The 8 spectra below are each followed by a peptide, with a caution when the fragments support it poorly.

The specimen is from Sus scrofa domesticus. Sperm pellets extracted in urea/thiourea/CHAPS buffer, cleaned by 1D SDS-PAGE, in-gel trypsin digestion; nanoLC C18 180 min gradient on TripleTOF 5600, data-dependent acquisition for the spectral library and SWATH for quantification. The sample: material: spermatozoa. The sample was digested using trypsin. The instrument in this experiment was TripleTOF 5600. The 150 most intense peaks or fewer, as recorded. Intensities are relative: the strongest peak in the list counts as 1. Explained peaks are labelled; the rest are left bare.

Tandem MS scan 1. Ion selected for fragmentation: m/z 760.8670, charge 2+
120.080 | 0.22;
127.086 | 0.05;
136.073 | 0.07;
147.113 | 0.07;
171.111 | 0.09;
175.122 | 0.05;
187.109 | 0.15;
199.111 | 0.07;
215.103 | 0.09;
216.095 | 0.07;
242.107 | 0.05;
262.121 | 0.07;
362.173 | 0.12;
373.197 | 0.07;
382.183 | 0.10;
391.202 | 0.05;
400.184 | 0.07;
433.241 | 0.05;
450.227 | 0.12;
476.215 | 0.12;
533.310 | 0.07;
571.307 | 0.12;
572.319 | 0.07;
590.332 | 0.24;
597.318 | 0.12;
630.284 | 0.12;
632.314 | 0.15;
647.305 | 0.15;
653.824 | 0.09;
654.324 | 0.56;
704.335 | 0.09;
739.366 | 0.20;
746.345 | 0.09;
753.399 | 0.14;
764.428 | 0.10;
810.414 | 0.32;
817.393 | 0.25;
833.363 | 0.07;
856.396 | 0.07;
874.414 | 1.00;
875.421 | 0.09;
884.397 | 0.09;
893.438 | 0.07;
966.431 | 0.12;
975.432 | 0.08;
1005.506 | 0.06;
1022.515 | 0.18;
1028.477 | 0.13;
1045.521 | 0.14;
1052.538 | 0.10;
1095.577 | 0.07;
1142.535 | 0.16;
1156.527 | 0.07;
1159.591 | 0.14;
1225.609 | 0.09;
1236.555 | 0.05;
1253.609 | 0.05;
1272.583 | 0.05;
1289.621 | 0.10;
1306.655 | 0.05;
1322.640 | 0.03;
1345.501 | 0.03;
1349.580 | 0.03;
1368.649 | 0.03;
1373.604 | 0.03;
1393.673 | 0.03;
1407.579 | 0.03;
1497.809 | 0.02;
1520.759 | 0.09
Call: no reliable match

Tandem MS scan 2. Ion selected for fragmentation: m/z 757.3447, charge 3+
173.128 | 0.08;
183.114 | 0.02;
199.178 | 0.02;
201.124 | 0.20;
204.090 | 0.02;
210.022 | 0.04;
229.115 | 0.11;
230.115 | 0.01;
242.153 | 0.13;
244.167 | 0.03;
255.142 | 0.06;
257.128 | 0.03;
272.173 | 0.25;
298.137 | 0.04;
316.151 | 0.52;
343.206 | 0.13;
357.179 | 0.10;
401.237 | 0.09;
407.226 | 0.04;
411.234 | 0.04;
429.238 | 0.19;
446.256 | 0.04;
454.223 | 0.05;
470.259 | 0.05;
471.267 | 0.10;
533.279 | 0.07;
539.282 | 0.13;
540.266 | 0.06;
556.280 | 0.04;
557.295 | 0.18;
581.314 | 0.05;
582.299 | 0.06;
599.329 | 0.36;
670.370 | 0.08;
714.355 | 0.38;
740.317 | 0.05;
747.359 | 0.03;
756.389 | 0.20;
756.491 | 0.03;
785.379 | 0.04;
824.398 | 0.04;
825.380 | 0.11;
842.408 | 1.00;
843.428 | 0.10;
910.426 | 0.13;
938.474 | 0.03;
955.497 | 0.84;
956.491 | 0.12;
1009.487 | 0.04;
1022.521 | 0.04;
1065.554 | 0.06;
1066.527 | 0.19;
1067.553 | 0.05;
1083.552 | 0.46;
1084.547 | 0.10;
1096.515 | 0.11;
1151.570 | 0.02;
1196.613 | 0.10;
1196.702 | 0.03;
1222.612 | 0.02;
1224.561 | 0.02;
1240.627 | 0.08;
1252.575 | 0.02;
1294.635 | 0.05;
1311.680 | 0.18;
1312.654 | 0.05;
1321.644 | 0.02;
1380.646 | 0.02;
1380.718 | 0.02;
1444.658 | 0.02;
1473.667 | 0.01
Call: unknown

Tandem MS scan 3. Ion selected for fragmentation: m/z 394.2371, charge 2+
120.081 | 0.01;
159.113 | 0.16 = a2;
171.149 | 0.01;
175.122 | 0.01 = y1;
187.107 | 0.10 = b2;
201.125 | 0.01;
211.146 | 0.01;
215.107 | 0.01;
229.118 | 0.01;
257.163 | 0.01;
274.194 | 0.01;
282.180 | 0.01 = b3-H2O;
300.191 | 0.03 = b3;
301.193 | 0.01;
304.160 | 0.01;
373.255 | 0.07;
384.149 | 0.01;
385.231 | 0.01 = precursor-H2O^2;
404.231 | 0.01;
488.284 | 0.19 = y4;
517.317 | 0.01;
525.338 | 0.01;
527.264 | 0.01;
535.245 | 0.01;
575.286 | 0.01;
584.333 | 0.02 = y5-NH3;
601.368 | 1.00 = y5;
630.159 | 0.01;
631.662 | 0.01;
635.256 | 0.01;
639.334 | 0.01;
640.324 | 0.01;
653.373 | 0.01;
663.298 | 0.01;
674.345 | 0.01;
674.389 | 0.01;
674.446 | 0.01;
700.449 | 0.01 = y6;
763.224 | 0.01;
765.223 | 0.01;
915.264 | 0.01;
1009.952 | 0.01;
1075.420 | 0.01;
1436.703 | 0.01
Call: SVLEAIR
Est. probability: 35%
Not ruled out: SVLNNLK, 10%
More than one sequence is compatible with the scan.

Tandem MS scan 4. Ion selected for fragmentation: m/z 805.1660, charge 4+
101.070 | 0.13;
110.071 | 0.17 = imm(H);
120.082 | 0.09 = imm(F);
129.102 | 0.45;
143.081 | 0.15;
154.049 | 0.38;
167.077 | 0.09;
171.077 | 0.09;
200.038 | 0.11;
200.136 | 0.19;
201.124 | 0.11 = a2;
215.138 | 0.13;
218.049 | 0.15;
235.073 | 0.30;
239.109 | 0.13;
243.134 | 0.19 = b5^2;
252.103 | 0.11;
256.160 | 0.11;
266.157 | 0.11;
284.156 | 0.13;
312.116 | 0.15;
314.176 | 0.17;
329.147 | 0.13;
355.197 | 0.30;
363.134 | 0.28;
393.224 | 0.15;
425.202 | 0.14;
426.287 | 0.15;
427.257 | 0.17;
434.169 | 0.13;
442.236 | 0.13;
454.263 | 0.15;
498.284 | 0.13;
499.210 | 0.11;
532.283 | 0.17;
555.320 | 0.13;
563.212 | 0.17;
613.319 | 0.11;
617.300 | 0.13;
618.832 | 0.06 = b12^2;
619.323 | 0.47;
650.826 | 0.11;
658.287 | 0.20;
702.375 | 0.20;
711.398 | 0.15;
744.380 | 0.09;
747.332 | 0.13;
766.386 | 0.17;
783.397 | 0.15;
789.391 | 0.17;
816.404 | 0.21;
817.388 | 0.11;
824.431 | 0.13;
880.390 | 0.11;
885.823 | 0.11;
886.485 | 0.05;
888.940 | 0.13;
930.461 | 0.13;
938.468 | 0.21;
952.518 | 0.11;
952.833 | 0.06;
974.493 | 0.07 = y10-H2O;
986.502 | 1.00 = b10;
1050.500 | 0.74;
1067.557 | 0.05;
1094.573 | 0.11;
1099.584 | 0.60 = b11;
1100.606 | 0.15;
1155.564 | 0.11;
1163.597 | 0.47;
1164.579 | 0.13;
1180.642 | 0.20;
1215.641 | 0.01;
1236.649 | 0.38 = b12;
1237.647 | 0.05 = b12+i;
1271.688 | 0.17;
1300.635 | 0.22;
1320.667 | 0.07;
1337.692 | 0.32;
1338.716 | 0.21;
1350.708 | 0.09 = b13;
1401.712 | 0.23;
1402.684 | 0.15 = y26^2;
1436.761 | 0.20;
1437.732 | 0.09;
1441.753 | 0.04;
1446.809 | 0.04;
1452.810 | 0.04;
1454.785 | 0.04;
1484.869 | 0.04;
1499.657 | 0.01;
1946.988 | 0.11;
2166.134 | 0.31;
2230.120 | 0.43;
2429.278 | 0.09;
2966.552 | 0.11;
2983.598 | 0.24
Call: DLKGALVSDSIHNVEFSRWAGLGTTSWAVT
Est. probability: 55%

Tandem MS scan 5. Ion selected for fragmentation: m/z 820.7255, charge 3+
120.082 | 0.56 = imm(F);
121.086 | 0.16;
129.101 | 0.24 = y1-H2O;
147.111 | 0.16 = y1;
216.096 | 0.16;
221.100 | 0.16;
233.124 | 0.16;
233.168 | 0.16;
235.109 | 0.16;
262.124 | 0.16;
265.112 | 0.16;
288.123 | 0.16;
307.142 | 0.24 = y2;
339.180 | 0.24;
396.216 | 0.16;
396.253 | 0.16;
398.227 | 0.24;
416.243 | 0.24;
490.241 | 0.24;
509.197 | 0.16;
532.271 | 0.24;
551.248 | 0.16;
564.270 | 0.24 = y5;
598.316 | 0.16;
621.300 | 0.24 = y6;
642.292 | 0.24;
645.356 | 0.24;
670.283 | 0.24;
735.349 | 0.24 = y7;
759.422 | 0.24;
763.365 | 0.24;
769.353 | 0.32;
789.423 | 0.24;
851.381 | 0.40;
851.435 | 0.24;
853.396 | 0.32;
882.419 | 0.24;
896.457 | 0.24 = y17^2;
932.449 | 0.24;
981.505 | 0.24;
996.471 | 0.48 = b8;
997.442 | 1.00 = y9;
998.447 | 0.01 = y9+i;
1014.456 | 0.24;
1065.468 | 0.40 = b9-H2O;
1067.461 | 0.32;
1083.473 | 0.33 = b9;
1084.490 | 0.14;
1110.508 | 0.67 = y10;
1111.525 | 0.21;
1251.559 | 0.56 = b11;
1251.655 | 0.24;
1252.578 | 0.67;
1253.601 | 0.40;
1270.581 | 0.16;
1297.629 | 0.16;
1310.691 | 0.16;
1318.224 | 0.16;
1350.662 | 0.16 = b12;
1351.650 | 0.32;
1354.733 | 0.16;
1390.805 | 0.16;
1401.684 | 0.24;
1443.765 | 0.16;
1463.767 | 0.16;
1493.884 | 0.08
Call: [+42.0106]-MFNPHVLDSPAVIFDNGSGLC[+57.0215]K
Est. probability: 99%
Mods: acetylation on the N-terminus and carbamidomethylation on C21; Mass error: -2.7 ppm; Explained intensity: 34%; Order taken from the database: M1-H5, V6-D8, P10-A11, F14-D15, S18-L20

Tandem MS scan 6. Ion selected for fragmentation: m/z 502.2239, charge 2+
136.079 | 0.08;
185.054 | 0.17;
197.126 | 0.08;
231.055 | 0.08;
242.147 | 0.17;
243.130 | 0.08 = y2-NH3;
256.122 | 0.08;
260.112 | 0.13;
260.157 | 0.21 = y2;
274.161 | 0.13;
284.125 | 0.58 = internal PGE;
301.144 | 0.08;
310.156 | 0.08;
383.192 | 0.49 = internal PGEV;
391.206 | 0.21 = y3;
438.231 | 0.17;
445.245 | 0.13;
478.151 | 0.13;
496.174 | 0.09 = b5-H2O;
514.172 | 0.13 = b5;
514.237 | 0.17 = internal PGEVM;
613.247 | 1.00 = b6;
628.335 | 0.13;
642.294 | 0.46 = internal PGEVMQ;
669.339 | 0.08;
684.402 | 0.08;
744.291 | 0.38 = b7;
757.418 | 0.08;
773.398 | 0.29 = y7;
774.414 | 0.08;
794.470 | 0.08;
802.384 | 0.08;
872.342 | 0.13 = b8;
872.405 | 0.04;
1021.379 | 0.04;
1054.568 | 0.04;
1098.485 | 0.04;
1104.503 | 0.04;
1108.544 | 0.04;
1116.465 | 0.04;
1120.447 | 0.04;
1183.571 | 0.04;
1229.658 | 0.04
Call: DDPGEVMQL
Est. probability: 99%
Mods: none; Mass error: +0.4 ppm; Explained intensity: 62%; Order taken from the database: P3-E5

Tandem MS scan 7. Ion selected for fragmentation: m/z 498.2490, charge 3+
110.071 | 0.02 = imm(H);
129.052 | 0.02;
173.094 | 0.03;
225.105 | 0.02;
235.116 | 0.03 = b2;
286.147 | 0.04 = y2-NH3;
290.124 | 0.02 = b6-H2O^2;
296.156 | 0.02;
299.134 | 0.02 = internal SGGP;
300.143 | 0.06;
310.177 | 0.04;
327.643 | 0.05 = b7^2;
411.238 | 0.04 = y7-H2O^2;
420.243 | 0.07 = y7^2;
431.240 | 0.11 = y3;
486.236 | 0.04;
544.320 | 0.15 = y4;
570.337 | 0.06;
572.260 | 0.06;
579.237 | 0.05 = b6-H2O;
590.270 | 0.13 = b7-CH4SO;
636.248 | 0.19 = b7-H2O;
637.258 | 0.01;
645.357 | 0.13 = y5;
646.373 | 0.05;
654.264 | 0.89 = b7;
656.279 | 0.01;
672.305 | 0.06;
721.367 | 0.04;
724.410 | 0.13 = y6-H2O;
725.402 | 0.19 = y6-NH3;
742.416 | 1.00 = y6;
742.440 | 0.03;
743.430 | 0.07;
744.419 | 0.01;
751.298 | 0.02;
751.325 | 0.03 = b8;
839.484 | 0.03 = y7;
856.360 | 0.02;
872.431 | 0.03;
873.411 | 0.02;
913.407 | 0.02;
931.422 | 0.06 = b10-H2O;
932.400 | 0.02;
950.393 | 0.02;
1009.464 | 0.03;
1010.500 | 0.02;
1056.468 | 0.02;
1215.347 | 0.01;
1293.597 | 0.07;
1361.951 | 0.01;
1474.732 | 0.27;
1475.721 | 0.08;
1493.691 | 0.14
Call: HPM[+15.9949]ASGGPPTLQQR
Est. probability: 90%
Mods: oxidation on M3; Mass error: -0.1 ppm; Explained intensity: 70%; Order taken from the database: H1-P2, M3-G7, Q12-R14

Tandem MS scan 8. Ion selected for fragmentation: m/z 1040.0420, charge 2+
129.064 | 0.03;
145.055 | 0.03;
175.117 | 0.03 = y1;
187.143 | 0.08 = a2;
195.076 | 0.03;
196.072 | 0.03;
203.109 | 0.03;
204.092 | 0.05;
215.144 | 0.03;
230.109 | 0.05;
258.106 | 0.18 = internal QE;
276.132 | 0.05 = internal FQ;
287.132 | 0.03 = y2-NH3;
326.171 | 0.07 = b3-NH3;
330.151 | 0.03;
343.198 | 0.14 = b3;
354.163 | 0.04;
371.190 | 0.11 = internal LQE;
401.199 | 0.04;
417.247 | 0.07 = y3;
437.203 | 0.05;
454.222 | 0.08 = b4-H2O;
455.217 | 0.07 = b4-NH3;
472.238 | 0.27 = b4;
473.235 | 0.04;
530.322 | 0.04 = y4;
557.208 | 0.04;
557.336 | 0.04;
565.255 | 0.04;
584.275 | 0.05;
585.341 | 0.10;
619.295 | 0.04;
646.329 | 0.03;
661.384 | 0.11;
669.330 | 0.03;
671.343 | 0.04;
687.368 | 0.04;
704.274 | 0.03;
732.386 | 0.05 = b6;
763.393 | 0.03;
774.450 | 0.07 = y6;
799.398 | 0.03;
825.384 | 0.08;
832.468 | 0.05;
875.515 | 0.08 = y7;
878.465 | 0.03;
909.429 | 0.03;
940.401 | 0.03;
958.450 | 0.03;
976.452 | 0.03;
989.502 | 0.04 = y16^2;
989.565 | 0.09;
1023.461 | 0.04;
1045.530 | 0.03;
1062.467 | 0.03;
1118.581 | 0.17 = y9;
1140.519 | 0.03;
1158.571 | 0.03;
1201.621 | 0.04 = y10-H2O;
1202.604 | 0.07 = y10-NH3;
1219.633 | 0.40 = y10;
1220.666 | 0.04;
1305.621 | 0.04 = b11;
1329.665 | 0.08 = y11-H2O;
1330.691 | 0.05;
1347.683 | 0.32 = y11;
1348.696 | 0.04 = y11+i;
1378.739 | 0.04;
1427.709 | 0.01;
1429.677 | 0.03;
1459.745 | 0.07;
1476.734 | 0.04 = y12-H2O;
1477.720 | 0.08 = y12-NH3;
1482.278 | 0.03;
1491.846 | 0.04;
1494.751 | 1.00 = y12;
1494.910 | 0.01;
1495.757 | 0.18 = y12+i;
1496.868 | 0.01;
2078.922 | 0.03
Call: TLQEIFQTENTIMLLER
Est. probability: 99%
Mods: none; Mass error: -1.1 ppm; Explained intensity: 67%; Order taken from the database: L2-Q3, E9-N10, I12-M13, L15-E16